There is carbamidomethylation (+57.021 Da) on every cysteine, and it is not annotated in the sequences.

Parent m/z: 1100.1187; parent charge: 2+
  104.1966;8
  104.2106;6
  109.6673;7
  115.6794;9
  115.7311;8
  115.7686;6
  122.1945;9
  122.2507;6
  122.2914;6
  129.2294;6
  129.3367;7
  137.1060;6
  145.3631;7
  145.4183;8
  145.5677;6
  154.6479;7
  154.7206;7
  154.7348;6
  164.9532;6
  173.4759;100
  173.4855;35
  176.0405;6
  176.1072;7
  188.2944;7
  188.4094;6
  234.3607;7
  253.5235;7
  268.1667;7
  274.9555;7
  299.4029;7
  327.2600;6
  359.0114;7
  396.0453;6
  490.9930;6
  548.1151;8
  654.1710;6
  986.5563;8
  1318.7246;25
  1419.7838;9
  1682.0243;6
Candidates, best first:
1) NIPGITIATPEQLSVYEILK, probability 0.60
2) another sequence or form, probability 0.40
Observed mass: 2198.223 Da
Marked peaks:
  104.1966;8 ?
  104.2106;6 ?
  109.6673;7 ?
  115.6794;9 ?
  115.7311;8 ?
  115.7686;6 ?
  122.1945;9 ?
  122.2507;6 ?
  122.2914;6 ?
  129.2294;6 ?
  129.3367;7 ?
  137.1060;6 ?
  145.3631;7 ?
  145.4183;8 ?
  145.5677;6 ?
  154.6479;7 ?
  154.7206;7 ?
  154.7348;6 ?
  164.9532;6 ?
  173.4759;100 ?
  173.4855;35 ?
  176.0405;6 ?
  176.1072;7 ?
  188.2944;7 ?
  188.4094;6 ?
  234.3607;7 ?
  253.5235;7 ?
  268.1667;7 ?
  274.9555;7 ?
  299.4029;7 ?
  327.2600;6 ?
  359.0114;7 ?
  396.0453;6 ?
  490.9930;6 ?
  548.1151;8 ?
  654.1710;6 ?
  986.5563;8 y18²⁺
  1318.7246;25 y11
  1419.7838;9 y12
  1682.0243;6 ?

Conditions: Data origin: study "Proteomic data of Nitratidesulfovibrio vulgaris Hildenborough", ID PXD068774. organism=Nitratidesulfovibrio vulgaris str. Hildenborough. Experimental condition: strain: Hildenborough DSM 644; material: whole cell pellet; treatment: no sulfamethoxazole; dose: 0 µM; medium: hydrogen, acetate, sulfate; time: day 31, late stationary phase; extract: tryptic digest of crude extract. For digestion, trypsin was used. Note that the data were acquired on Orbitrap Fusion with HCD fragmentation.